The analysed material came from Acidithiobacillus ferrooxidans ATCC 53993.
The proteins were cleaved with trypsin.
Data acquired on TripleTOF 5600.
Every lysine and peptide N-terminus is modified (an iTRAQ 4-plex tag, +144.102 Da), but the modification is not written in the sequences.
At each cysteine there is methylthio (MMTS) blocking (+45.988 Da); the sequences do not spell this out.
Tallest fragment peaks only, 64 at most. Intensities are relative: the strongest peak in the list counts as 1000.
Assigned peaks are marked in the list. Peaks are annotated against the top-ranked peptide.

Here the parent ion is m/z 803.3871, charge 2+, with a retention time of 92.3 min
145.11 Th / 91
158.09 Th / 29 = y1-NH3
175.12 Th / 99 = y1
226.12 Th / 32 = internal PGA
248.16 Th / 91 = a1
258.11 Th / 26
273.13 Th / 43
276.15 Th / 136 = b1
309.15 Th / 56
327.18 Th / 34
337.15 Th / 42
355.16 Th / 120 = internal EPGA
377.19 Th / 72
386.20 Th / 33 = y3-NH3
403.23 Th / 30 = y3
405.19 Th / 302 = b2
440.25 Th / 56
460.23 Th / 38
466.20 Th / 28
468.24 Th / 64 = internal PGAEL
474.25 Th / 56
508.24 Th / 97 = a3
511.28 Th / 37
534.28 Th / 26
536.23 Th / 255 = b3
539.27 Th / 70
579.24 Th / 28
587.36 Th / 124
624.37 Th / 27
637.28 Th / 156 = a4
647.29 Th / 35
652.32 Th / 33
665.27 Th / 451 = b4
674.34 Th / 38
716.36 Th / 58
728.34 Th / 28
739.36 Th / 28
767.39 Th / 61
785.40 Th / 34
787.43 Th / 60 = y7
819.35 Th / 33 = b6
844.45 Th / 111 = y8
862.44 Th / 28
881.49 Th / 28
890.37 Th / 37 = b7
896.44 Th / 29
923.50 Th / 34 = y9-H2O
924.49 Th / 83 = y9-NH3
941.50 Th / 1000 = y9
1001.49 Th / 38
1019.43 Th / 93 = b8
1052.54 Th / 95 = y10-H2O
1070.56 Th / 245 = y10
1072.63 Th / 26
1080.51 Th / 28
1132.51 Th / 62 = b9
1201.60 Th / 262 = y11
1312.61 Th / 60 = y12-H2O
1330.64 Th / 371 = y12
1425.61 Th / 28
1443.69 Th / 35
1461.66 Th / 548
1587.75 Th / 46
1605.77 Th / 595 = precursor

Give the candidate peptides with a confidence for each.
#1 MEMEPGAELALDR: 99%

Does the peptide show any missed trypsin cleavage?
Zero.

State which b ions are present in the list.
b1, b2, b3, b4, b6, b7, b8 and b9.

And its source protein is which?
Large ribosomal subunit protein bL21 (rplU, B5ELU4), residues 25 to 37.

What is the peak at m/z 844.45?
That peak, m/z 844.45, is y8: the last 8 residues (GAELALDR), charge 1+.